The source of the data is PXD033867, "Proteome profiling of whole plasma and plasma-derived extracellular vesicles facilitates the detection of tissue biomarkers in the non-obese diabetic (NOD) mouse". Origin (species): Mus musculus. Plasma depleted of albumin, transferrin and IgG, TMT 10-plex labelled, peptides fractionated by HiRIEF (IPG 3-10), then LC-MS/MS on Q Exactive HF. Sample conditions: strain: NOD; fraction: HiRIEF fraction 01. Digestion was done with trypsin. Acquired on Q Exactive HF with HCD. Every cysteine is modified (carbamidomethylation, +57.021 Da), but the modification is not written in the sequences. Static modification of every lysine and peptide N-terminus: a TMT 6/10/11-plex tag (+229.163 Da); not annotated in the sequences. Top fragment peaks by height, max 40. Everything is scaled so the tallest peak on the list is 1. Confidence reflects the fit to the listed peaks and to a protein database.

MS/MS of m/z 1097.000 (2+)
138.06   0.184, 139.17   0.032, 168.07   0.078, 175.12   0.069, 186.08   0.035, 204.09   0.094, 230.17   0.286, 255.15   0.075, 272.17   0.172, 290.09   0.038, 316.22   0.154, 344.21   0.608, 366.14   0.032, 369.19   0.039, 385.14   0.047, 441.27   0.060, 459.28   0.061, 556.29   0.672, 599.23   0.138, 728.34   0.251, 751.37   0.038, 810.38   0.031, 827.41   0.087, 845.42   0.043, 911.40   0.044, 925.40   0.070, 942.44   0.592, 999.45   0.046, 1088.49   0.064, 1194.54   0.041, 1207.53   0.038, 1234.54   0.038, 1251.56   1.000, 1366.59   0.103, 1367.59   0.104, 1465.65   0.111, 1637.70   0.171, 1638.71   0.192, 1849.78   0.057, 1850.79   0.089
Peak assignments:
mz,ion
175.12,y(1)
230.17,cleaved tag
255.15,y(2)-NH3
272.17,y(2)
316.22,a(1)
344.21,b(1)
369.19,y(3)-NH3
385.14,internal-PDGD
441.27,b(2)
556.29,b(3)
599.23,internal-PDGDVN[Deamidated]
728.34,b(5)
751.37,y(6)
827.41,b(6)
911.40,y(7)
925.40,y(16)^2
942.44,b(7)
999.45,b(8)
1088.49,p-NH3^2
1194.54,y(9)
1234.54,y(10)-NH3
1251.56,y(10)
1366.59,y(11)
1367.59,y(11)+i
1465.65,y(12)
1637.70,y(14)
1638.71,y(14)+i
1849.78,y(16)
1850.79,y(16)+i
Putative peptide: NPDGDVN[Deamidated]GPWCYTTNPR
Posterior probability: 99%
Explained intensity: 89%; Cleavages seen: 11 of 16; Precursor neutral mass: 2191.985 Da; Order not shown by the fragments: G4-D5, P9-W10, Y12-N15